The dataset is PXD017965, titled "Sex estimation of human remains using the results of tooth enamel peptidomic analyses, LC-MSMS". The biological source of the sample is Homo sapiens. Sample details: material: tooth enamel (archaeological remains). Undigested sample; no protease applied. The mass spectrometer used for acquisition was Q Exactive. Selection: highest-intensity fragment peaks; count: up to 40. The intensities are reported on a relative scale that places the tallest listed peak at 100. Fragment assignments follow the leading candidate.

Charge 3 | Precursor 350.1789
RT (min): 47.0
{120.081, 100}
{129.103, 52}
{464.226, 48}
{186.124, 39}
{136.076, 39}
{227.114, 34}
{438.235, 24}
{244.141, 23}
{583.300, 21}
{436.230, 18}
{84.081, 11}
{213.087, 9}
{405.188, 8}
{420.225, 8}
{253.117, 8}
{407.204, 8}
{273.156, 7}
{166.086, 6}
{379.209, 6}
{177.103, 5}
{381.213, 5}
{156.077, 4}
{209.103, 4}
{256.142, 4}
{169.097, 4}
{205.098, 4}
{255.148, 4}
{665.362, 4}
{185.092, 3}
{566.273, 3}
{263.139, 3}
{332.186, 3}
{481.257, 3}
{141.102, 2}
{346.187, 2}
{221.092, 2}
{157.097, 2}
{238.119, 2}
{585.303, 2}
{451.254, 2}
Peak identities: imm. K-NH3 = 84.081, imm. F = 120.081, imm. Y = 136.076, y1 = 166.086, internal GF-CO = 177.103, internal GK = 186.124, internal GF = 205.098, internal YG = 221.092, b2-NH3 = 227.114, b2 = 244.141, y2 = 253.117, internal GKS = 273.156, a3 = 379.209, y3 = 381.213, b3 = 407.204, y4-H2O = 420.225, a4 = 436.230, y4 = 438.235, b4 = 464.226, y5 = 585.303
Peptide call: SRYGFGKSF, 0.99
Mods: none | Formula: C49H69N13O13 | Monoisotopic mass: 1047.5138 Da | Mass error: +1.0 ppm | Explained intensity: 74% | Protein: Ameloblastin (AMBN, Q9NP70) | Residues: 63-71 | Residues the ladder does not order: S1-R2